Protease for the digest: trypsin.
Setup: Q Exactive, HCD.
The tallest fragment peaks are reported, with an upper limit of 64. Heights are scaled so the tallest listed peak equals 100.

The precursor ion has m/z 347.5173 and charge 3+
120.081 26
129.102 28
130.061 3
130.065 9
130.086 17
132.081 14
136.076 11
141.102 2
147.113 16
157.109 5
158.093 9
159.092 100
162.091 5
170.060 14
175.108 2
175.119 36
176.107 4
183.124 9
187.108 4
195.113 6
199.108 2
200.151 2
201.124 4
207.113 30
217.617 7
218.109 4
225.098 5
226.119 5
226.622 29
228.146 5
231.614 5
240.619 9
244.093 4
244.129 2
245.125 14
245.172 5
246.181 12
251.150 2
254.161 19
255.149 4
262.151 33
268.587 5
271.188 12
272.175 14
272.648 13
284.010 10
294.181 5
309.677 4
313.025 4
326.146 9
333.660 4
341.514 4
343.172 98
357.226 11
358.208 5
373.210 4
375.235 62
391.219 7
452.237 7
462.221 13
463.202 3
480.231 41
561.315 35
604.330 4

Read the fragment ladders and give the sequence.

The neutral mass of the precursor (m/z 347.5173, 3+) is 1039.530 Da.

y ions in order from the C-terminus, measured from water plus a proton (19.018):
y1 175.119: +156.101 = R
y2 262.151: +87.032 = S
y3 375.235: +113.084 = L/I
y4 561.315: +186.080 = W
Step from the final y ion to the whole peptide (MH+): 479.22 = a gap of unknown composition

Series: b; read from: N-terminus; start: a proton (1.007):
b2 228.146: +227.139 = a gap consistent with A + R, or L/I + N, or Q + V
b3 343.172: +115.026 = D
b4 480.231: +137.059 = H

Putting the steps together: [227.139]DHWLSR. This is not a full sequence. Mass does not tell L from I, so L stands for either.

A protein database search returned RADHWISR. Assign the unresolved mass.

RA weighs 227.138, for the gap of 227.139.
Its calculated mass is 1039.531 Da, and the precursor gives 1039.530.

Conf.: 99%
Matched peaks: {"y_1-H2O": 157.109, "y_1-NH3": 158.093, "immonium W": 159.092, "y_1": 175.119, "a_2": 200.151, "int IS": 201.124, "b_2": 228.146, "b_4-H2O++": 231.614, "b_4++": 240.619, "y_2-NH3": 245.125, "y_2": 262.151, "y_4-NH3++": 272.648, "b_3-NH3": 326.146, "b_5++": 333.660, "precursor-H2O+++": 341.514, "b_3": 343.172, "y_3-H2O": 357.226, "y_3-NH3": 358.208, "y_3": 375.235, "a_4": 452.237, "b_4-H2O": 462.221, "b_4-NH3": 463.202, "b_4": 480.231, "y_4": 561.315}